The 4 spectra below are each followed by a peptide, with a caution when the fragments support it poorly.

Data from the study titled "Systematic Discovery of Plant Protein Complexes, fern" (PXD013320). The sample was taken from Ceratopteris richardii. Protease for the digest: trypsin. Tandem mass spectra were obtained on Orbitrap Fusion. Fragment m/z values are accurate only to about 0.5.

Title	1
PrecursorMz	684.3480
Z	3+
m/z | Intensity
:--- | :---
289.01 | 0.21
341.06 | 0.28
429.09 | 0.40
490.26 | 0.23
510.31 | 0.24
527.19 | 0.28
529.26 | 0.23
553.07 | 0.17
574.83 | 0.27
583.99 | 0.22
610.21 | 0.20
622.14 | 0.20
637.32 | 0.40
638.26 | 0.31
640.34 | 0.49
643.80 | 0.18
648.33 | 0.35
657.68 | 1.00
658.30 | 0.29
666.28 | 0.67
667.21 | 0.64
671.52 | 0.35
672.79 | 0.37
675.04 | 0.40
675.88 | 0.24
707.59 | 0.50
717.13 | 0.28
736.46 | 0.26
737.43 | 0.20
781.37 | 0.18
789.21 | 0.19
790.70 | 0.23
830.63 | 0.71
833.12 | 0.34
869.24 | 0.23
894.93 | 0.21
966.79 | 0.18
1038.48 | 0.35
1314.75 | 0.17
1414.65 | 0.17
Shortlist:
#1 TNVLVSEELEEAVFVDEK isolated at M+1 (tentative, 60%)
#2 none of these (tentative, 40%)
Annotated peaks: 657.68 b12^2+; 830.63 b15^2+; 707.59 b13^2+; 637.32 y5; 527.19 b5; 736.46 y6; 510.31 b5-17; 490.26 y4; 622.14 b11^2+; 781.37 b14^2+; 1314.75 b12

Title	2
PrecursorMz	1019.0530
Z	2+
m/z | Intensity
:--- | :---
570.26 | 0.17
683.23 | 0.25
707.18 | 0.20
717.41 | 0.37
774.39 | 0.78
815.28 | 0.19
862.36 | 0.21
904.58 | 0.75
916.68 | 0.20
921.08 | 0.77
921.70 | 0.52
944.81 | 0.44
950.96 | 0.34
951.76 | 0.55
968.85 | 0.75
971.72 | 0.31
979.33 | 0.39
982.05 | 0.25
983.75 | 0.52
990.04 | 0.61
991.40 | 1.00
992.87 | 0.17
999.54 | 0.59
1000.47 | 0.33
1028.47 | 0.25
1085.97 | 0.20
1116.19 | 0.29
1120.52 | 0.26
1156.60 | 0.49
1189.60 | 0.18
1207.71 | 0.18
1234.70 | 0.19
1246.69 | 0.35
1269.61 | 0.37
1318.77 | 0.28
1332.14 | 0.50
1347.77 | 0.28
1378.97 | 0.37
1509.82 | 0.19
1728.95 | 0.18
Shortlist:
#1 LIYQTALLESGFILDDPK isolated at M+1 (tentative, 60%)
#2 none of these (tentative, 40%)
Annotated peaks: 991.40 y9; 904.58 y8; 1318.77 b12-18; 1120.52 y10; 683.23 y6-17; 1028.47 b9-17; 916.68 b8; 1189.60 b11; 570.26 y5-17

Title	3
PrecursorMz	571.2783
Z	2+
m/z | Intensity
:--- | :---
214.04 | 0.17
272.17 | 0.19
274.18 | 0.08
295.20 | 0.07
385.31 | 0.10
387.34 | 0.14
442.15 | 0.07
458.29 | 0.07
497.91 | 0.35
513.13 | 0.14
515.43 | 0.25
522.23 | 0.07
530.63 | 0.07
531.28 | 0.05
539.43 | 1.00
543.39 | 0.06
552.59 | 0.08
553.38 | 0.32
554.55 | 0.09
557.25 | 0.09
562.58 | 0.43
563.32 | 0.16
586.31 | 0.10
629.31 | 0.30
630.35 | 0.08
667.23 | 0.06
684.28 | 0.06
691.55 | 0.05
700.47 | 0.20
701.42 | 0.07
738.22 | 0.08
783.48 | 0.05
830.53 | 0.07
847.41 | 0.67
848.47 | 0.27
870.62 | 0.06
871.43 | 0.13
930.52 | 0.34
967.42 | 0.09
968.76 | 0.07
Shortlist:
#1 YMM[Oxidation]ANGALVR (confident, 99%)
Annotated peaks: 847.41 y8; 562.58 parent-18^2+; 629.31 y6; 848.47 y8 isotope; 515.43 y5; 700.47 y7; 387.34 y3; 513.13 b4; 967.42 b9; 630.35 y6 isotope; 274.18 y2; 738.22 b7-17; 458.29 y4; 701.42 y7 isotope; 295.20 b2; 830.53 y8-17; 442.15 b3; 684.28 b6; 667.23 b6-17

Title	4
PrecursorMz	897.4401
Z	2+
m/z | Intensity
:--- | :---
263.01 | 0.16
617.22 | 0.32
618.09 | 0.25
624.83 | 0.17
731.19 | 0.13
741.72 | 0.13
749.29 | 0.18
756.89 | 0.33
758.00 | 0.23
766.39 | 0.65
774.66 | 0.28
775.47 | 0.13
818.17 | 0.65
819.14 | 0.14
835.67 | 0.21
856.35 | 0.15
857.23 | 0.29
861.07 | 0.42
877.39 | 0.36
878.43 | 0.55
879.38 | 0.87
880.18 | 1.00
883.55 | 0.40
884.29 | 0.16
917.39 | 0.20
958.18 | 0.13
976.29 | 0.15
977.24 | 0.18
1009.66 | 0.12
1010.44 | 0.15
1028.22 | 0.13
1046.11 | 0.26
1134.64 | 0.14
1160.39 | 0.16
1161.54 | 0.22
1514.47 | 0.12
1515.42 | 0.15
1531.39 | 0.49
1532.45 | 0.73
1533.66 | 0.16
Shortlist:
#1 ELDYLDGAVSNPTRPF (fairly confident, 90%)
Annotated peaks: 818.17 y7; 766.39 b14^2+; 1531.39 b14; 877.39 b8; 617.22 y5; 917.39 y8; 749.29 b6; 1160.39 y11 or b11-17; 263.01 y2; 976.29 b9; 819.14 y7 isotope; 731.19 y6 or b6-18; 958.18 b9-18; 1514.47 b14-17